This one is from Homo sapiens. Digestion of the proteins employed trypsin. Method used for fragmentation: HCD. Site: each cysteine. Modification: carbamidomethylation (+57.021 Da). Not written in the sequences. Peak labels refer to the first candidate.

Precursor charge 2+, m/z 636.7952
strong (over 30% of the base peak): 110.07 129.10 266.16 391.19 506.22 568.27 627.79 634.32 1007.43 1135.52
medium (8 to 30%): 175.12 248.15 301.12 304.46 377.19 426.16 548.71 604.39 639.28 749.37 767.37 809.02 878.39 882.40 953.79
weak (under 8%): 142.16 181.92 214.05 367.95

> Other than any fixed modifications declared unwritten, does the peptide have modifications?
Modified: yes (deamidation on N7).

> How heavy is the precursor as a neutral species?
1271.576 Da; that is (m/z − 1.00728) times 2.

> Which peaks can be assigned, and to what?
{"175.12": "y1 +R", "391.19": "y3 +SE", "506.22": "y4 +N[Deamidated]", "634.32": "y5 +K", "878.39": "y7 +ED", "1007.43": "y8 +E", "1135.52": "y9 +K", "568.27": "y9++", "266.16": "b2 +HK", "639.28": "b5 +EED", "767.37": "b6 +K", "882.40": "b7 +N[Deamidated]", "248.15": "b2-H2O", "377.19": "b3-H2O", "749.37": "b6-H2O", "627.79": "precursor-H2O++", "110.07": "H immonium"}

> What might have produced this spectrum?
HKEEDKN[Deamidated]SER
P(correct): 0.99

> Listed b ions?
b2, b5, b6 and b7.

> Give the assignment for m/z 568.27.
The annotation at m/z 568.27 is y9++, which stands for the last 9 residues (KEEDKNSER), charge 2+.

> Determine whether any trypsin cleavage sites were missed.
The sequence shows 2: after K2 and K6.